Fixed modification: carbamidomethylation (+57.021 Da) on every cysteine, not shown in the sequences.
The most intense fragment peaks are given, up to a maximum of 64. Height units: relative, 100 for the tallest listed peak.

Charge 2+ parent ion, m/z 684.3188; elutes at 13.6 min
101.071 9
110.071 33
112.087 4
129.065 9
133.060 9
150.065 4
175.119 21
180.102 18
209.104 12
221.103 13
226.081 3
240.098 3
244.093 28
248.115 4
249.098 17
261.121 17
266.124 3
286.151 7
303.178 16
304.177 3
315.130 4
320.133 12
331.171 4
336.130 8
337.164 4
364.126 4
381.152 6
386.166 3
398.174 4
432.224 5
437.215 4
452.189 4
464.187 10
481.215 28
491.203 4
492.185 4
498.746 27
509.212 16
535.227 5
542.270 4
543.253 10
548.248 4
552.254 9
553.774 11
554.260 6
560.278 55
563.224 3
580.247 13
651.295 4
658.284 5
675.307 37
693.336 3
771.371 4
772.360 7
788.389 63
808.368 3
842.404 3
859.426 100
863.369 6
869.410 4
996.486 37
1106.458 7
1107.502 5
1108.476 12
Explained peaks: 101.071 a2, 110.071 immonium H, 112.087 immonium R-NH3, 129.065 b2, 175.119 y1, 209.104 int. HA, 226.081 b3-H2O, 244.093 b3, 266.124 int. QH, 286.151 y2-NH3, 303.178 y2, 315.130 int. ADQ, 337.164 int. QHA, 381.152 int. DQH, 386.166 int. QEQ, 432.224 y3, 437.215 int. HALD, 452.189 int. ADQH, 481.215 a5, 491.203 b5-H2O, 492.185 b5-NH3, 498.746 y8²⁺, 509.212 b5, 542.270 y4-H2O, 543.253 y4-NH3, 552.254 a6, 553.774 y9-H2O²⁺, 554.260 y9-NH3²⁺, 560.278 y4, 563.224 b6-NH3, 580.247 b6, 658.284 y5-NH3, 675.307 y5, 693.336 b7, 788.389 y6, 842.404 y7-NH3, 859.426 y7, 996.486 y8
Rank 1: GADQHALDQEQR (99%)
Molecular formula: C54H86N20O22
Theoretical neutral mass: 1366.6226 Da
Precursor error: +0.4 ppm
Intensity explained: 76%
Neutral mass: 1366.623 Da

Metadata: Recorded for this sample: run type: standard. For these spectra the fragmentation method was HCD. No biological sample was used; the peptides were synthesised.